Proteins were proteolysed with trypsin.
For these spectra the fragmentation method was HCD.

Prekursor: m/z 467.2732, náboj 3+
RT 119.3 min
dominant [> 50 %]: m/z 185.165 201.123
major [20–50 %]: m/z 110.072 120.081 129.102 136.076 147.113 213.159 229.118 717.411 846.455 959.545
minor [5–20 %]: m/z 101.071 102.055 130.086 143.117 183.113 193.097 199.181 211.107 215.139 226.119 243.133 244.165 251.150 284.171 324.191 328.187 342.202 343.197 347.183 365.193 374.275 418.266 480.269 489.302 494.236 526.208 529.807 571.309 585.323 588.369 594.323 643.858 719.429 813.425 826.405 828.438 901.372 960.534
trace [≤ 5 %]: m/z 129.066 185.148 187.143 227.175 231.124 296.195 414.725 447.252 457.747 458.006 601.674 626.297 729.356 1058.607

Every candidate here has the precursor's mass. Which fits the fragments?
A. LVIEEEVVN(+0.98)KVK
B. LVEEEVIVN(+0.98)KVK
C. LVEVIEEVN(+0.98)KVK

Candidate C. b and y ions matched: 7 for A, 10 for B and 14 for C.

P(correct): 99%
Assigned peaks:
147.11	y1
374.28	y3
489.30	y4
588.37	y5
717.41	y6
846.46	y7
959.55	y8
480.27	y8^2
1058.61	y9
529.81	y9^2
594.32	y10^2
643.86	y11^2
213.16	b2
342.20	b3
129.10	y1-H2O
130.09	y1-NH3
828.44	y7-H2O
414.73	y7-H2O^2
585.32	y10-H2O^2
324.19	b3-H2O
185.17	a2
201.12	internal-VE-CO
211.11	internal-VE-H2O
215.14	internal-IE-CO
229.12	internal-VE
243.13	internal-IE
328.19	internal-VEV
343.20	internal-VN(+0.98)K
102.06	imm(E)